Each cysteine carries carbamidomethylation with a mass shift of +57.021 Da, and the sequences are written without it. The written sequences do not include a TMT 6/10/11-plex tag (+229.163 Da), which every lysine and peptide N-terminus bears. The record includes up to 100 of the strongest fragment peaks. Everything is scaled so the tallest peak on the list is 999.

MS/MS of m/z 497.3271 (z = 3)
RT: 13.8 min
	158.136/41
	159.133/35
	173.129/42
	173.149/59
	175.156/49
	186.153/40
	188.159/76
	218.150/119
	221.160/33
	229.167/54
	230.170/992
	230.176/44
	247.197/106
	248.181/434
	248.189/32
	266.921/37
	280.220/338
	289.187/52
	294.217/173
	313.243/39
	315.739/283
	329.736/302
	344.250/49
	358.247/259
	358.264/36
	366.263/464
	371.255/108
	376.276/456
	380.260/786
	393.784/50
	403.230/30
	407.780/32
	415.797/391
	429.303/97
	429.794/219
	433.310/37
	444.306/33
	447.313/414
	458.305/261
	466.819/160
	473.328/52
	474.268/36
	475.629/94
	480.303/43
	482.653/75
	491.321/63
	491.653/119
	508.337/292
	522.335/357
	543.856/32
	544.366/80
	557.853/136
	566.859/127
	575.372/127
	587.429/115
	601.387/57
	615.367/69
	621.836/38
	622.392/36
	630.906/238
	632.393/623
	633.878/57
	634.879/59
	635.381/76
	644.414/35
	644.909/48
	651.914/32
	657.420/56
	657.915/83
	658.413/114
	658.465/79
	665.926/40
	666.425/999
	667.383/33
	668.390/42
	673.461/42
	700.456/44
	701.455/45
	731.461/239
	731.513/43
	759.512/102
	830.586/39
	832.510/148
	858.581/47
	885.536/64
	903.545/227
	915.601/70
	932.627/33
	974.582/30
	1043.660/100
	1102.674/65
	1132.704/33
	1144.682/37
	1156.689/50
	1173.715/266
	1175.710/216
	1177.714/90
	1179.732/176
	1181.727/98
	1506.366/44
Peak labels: [(230.170, "whole tag"), (294.217, "b1++"), (329.736, "b2++"), (358.264, "y1-H2O"), (371.255, "b3-H2O++"), (376.276, "y1"), (380.260, "b3++"), (429.303, "y2-H2O"), (429.794, "b4++"), (447.313, "y2"), (458.305, "b5++"), (491.321, "prec-H2O+++"), (491.653, "prec-NH3+++"), (522.335, "b6++"), (557.853, "b7++"), (575.372, "y3"), (587.429, "b1"), (615.367, "y4-NH3"), (632.393, "y4"), (658.465, "b2"), (731.461, "y5"), (731.513, "a3"), (759.512, "b3"), (830.586, "a4"), (832.510, "y6"), (858.581, "b4"), (885.536, "y7-H2O"), (903.545, "y7"), (915.601, "b5"), (1043.660, "b6")]
Proposed peptide: KATVGQAK
Match confidence: 99%
Alternatives: none found
PTMs: only the fixed ones
Molecular formula: C58[13C]12H123N14[15N]3O17
Monoisotopic mass: 1488.9596 Da
Mass error: -0.1 ppm
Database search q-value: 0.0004
Protein: A-kinase anchor protein 5 (Akap5, P24587)
Residues: 387-394
Residues whose order the peaks leave open: none

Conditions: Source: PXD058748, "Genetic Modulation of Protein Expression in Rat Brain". This one is from Rattus norvegicus. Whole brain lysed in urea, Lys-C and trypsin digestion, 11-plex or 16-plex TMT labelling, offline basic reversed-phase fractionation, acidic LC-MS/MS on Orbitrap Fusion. The sample: material: whole brain. Proteolytic enzyme: trypsin. The instrument was Orbitrap Fusion, and the fragmentation method was HCD.